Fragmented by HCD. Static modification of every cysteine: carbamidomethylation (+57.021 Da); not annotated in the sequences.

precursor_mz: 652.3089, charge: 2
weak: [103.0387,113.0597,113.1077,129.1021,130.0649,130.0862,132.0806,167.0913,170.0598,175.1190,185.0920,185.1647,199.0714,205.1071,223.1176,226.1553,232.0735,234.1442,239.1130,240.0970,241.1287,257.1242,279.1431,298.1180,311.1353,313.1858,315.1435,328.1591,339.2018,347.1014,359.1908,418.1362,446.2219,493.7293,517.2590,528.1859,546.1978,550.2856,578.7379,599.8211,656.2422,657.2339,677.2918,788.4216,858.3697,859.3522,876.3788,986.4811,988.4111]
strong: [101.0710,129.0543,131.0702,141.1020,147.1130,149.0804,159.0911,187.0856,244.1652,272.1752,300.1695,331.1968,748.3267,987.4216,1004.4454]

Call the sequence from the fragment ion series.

Precursor record: m/z 652.3089 | charge 2+ | neutral mass 1302.603 Da.

Stepping through the y ions from the C-terminus, beginning from water plus a proton (19.018):
y1 147.1130: +128.0952 = K
y2 234.1442: +87.0312 = S
y3 331.1968: +97.0526 = P
y4 446.2219: +115.0251 = D
y5 517.2590: +71.0371 = A
y6 677.2918: +160.0328 = C(+57.02)
y7 748.3267: +71.0349 = A
y8 876.3788: +128.0521 = Q
y9 1004.4454: +128.0666 = Q
Going from the last y ion to the whole peptide (MH+): 299.17 = a gap, perhaps L/I + W

These singly charged ions give only part of the sequence: {299.17}QQACADPSK.

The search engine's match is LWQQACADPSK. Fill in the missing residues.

299.17 = LW (calculated 299.163)
The peptide's calculated mass is 1302.603 Da.

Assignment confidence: very high
What each peak is:
331.1968	y3
272.1752	a2
300.1695	b2
748.3267	y7
159.0911	immonium W
987.4216	y9-NH3
1004.4454	y9
147.1130	y1
101.0710	immonium Q
876.3788	y8
677.2918	y6
234.1442	y2
315.1435	int WQ
129.1021	y1-H2O
347.1014	int CAD
446.2219	y4
859.3522	y8-NH3
517.2590	y5
130.0862	y1-NH3
313.1858	y3-H2O
257.1242	int QQ
328.1591	int QQA
418.1362	int ACAD
232.0735	int AC
185.0920	int PS
858.3697	y8-H2O